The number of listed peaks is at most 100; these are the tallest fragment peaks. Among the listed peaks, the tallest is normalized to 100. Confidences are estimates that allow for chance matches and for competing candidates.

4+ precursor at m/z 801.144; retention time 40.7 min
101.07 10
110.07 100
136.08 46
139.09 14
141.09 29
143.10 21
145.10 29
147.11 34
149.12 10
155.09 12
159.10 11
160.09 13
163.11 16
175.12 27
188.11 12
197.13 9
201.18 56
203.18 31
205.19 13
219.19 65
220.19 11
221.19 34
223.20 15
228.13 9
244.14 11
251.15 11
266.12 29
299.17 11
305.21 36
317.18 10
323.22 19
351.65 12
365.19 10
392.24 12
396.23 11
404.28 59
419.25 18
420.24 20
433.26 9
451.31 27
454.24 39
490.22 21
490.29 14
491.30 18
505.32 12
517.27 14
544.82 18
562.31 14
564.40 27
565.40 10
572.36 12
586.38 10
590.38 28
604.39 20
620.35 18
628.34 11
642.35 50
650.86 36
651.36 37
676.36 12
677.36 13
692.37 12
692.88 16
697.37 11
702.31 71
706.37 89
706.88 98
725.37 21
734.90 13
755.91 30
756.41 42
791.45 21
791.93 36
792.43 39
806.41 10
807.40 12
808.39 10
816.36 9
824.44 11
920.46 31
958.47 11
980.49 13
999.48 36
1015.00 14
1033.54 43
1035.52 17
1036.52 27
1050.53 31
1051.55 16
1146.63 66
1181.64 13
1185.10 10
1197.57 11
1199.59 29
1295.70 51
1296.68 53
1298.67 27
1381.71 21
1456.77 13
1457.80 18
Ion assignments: 175.12 = y1 +R | 490.22 = y4 +GEE | 702.31 = y6 +PD | 351.65 = y6++ | 433.26 = b1 +(+304.21)-Q | 562.31 = b2 +E | 725.37 = b3 +Y | 824.44 = b4 +V | 958.47 = b13++ | 1015.00 = b14++ +I | 1050.53 = b15++ +A | 807.40 = b4-NH3 | 1185.10 = b18-H2O++ | 697.37 = a3 | 101.07 = imm(Q) | 136.08 = imm(Y)
Sequences that fit:
#1 (+304.21)-QEYVQSEYTTRPEIAVTSLPDGEER	75%

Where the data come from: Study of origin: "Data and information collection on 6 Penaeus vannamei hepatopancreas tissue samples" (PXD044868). Source organism: Penaeus vannamei. Sample details: material: hepatopancreas; treatment: white spot syndrome virus infection; time: 12 h post infection. The protease used was trypsin. Spectrometer: Q Exactive HF.